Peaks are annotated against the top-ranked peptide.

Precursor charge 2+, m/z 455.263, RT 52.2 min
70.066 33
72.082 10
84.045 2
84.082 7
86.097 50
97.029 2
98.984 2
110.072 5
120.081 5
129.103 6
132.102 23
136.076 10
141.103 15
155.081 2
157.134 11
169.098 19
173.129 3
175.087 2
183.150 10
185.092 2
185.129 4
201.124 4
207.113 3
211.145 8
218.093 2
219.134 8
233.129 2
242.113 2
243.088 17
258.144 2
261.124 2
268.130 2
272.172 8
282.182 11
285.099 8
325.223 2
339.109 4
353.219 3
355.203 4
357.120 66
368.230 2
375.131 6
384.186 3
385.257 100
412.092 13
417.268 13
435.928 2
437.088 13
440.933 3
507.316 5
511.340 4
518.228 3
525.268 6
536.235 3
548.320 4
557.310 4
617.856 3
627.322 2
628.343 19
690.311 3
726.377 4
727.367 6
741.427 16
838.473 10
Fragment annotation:
132.102 y1+
385.257 y3+
557.310 y5+
628.343 y6+
741.427 y7+
838.473 y8+
169.098 b2+
282.182 b3+
353.219 b4+
525.268 b6+
368.230 y3-NH3+
141.103 a2+
325.223 a4+
157.134 internal LA-CO
183.150 internal PL-CO
185.129 internal LA
211.145 internal PL
70.066 imm(P)
86.097 imm(L/I)
Putative peptide: APLAGDPRL
Estimated probability: 99%
Molecular formula: C40H68N12O12
Protein's organism: Homo sapiens

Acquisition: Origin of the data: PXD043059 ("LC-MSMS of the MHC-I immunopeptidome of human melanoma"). The sample analysed here came from Homo sapiens. The sample: extract: MHC class I immunoprecipitated peptides. Note that the peptides were measured with no protease digestion. The spectra were recorded on orbitrap.